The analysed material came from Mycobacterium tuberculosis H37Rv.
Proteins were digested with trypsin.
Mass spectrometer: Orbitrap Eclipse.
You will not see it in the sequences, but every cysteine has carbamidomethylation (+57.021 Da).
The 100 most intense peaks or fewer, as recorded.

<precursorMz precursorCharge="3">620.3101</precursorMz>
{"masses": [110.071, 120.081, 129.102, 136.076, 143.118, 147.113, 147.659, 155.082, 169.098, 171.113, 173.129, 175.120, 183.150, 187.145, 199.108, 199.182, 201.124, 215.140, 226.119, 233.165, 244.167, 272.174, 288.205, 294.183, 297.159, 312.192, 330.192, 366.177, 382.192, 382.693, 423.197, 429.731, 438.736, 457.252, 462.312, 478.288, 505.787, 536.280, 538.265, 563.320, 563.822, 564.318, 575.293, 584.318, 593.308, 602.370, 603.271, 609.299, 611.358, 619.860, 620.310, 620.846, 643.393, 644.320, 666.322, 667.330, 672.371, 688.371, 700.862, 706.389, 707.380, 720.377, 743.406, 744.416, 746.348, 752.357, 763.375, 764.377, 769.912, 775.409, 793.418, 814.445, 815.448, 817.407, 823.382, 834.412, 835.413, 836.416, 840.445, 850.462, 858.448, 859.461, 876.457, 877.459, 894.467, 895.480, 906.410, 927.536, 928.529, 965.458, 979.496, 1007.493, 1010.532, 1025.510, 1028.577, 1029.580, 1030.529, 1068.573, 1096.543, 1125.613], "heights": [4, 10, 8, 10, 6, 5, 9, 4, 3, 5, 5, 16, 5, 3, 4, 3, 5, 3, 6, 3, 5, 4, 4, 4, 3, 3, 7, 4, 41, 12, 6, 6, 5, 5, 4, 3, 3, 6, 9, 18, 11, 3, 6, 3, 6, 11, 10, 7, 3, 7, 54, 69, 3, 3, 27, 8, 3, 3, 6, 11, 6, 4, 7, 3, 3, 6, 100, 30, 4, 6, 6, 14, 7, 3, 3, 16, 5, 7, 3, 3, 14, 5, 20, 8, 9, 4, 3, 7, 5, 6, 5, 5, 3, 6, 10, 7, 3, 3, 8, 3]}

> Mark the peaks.
| m/z | ion |
|---|---|
| 175.120 | y1 +R |
| 538.265 | y4 +YAE |
| 609.299 | y5 +A |
| 666.322 | y6 +G |
| 763.375 | y7 +P |
| 382.192 | y7^2 |
| 834.412 | y8 +A |
| 965.458 | y9 +M |
| 366.177 | b3 +EVH |
| 423.197 | b4 +G |
| 536.280 | b5 +I |
| 593.308 | b6 +G |
| 297.159 | b6^2 |
| 706.389 | b7 +L |
| 793.418 | b8 +S |
| 894.467 | b9 +T |
| 1025.510 | b10 +M |
| 1096.543 | b11 +A |
| 746.348 | y7-NH3 |
| 575.293 | b6-H2O |
| 688.371 | b7-H2O |
| 775.409 | b8-H2O |
| 876.457 | b9-H2O |
| 438.736 | b9-H2O^2 |
| 1007.493 | b10-H2O |
| 201.124 | a2 |
| 620.310 | precursor^3 |
| 143.118 | GI-CO internal |
| 155.082 | PG internal |
| 169.098 | AP internal |
| 171.113 | GI internal |
| 226.119 | APG internal |
| 110.071 | imm(H) |
| 136.076 | imm(Y) |
| 382.693 | y7^2+i |
| 667.330 | y6+i |
| 764.377 | y7+i |
| 835.413 | y8+i |
| 877.459 | b9-H2O+i |

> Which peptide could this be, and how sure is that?
#1 EVHGIGLSTMAPGAYAER	almost certain, 99%
Further peaks fit a co-eluting peptide: LPTIAAYAYKK [z=2] - y1 147.113, b3 312.192, y5 672.371, y6 743.406, y7 814.445, y8 927.536, y9 1028.577